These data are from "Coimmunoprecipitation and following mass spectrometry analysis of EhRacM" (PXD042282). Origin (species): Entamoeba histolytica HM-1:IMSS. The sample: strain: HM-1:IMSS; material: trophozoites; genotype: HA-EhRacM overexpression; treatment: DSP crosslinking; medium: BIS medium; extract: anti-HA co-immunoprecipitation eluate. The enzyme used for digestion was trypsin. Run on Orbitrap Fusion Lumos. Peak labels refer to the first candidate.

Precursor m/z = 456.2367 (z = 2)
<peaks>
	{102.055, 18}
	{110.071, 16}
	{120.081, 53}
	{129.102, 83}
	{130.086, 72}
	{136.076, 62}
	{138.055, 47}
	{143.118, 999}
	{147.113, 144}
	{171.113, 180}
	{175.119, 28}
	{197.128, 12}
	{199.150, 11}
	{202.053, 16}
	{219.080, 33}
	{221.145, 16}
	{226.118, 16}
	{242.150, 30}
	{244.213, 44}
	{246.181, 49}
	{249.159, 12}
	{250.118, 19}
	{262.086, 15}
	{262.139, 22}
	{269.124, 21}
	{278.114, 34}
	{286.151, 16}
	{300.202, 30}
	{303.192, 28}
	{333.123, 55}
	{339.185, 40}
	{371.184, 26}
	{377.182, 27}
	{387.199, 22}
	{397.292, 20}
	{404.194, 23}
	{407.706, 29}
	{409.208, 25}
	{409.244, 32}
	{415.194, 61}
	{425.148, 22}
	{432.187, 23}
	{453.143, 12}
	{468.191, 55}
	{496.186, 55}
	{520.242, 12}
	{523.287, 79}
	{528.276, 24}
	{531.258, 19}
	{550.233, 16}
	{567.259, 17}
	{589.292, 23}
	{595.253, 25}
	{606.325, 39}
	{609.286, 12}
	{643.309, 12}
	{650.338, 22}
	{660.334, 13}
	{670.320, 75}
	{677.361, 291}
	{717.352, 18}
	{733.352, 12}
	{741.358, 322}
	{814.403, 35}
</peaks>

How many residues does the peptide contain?
8 residues in total.

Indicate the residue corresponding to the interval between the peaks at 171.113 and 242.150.
It works out to 71.037, which fits alanine (A) (residue mass 71.037).

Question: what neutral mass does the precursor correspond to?
In daltons, 910.459, from (m/z − 1.00728) × 2.

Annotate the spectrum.
129.102: y1-H2O+; 130.086: y1-NH3+; 136.076: imm(Y); 143.118: a2+; 147.113: y1+; 171.113: b2+; 219.080: int. AM[Oxidation]; 242.150: b3+; 246.181: y2+; 250.118: int. NY-CO; 262.086: int. M[Oxidation]N; 278.114: int. NY; 333.123: int. AM[Oxidation]N; 339.185: y6-CH4SO++; 371.184: y6++; 377.182: int. NYV; 409.244: y3+; 425.148: int. M[Oxidation]NY; 496.186: int. AM[Oxidation]NY; 523.287: y4+; 606.325: y5-CH4SO+; 670.320: y5+; 677.361: y6-CH4SO+; 741.358: y6+

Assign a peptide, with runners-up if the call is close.
1) GIAM[Oxidation]NYVK: 0.99

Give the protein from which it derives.
PPi-type phosphoenolpyruvate carboxykinase 1 (PEPCK1, C4LY96), residues 1021 to 1028 (not unique: other genes encoding it, 2).

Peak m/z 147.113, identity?
The ion observed at m/z 147.113 is y1+. It represents the last residue (K), charge 1+.

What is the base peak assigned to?
The ion observed at m/z 143.118 is a2+. It represents the first 2 residues (GI), charge 1+, minus CO.

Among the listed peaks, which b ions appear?
b2 and b3.